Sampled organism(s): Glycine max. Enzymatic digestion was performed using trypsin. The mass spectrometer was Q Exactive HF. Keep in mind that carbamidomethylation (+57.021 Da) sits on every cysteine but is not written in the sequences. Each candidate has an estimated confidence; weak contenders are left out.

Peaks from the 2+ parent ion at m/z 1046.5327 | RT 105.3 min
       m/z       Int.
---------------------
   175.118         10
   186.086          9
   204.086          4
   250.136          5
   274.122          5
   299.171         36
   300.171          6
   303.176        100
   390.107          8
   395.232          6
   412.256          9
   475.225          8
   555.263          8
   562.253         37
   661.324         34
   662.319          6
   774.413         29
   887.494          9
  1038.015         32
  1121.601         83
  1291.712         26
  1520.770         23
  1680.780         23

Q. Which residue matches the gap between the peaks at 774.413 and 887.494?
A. Delta = 113.081; match: leucine or isoleucine (L/I) (residue mass 113.084).

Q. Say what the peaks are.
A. 175.118 -> y1 +R, 303.176 -> y2 +Q, 475.225 -> y4 +GD, 562.253 -> y5 +S, 661.324 -> y6 +V, 774.413 -> y7 +I, 887.494 -> y8 +L, 1121.601 -> y10 +PH, 1291.712 -> y12 +GL, 1520.770 -> y15 +GGD, 1680.780 -> y16 +C, 186.086 -> b2 +QG, 299.171 -> b3 +L, 412.256 -> b4 +L, 395.232 -> b4-17, 555.263 -> b5-17, 1038.015 -> parent-17^2+, 274.122 -> int LC, 390.107 -> int CGGD

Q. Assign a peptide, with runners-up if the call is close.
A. QGLLCGGDGLPHLIVSGDQR
How sure: very high
Runners-up: none found

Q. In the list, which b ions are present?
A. b2, b3 and b4.